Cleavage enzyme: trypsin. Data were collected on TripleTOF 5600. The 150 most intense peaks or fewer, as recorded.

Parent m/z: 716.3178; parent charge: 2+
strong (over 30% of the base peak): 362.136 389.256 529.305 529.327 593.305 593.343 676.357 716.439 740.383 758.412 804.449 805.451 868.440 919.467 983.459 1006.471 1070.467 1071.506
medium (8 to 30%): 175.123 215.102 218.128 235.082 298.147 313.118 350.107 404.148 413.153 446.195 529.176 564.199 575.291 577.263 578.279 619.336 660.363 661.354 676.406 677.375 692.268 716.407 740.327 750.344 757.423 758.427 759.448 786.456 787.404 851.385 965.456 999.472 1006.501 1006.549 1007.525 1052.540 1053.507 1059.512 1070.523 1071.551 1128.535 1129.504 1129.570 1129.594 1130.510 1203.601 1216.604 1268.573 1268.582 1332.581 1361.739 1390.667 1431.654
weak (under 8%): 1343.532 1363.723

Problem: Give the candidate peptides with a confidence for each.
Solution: VDM[Oxidation]SDQFGM[Oxidation]TLR
ID confidence: 99%
Could also be: none in contention

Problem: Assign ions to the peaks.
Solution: 175.123 y1, 215.102 b2, 350.107 int. DM[Oxidation]S, 362.136 b3, 389.256 y3, 529.305 y5-64, 564.199 b5, 575.291 y5-18, 593.305 y5, 692.268 b6, 740.383 y6, 804.449 y7-64, 805.451 y7-64 13C, 851.385 y7-17, 868.440 y7, 919.467 y8-64, 965.456 y8-18, 983.459 y8, 1006.501 y9-64, 1053.507 y9-17, 1070.467 y9, 1268.573 y11-64, 1332.581 y11

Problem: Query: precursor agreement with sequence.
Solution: With a calculated m/z of 716.3158, the error comes to +2.8 ppm.

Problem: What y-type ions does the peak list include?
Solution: y1, y3, y5, y6, y7, y8, y9 and y11.

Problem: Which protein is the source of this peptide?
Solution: 3-hydroxyindolin-2-one monooxygenase (CYP71C1, Q43250, Zea mays), residues 506 to 517 (not unique: other genes encoding it, 2).

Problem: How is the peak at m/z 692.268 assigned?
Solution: m/z 692.268 is due to b6, that is, the first 6 residues (VDMSDQ), charge 1+.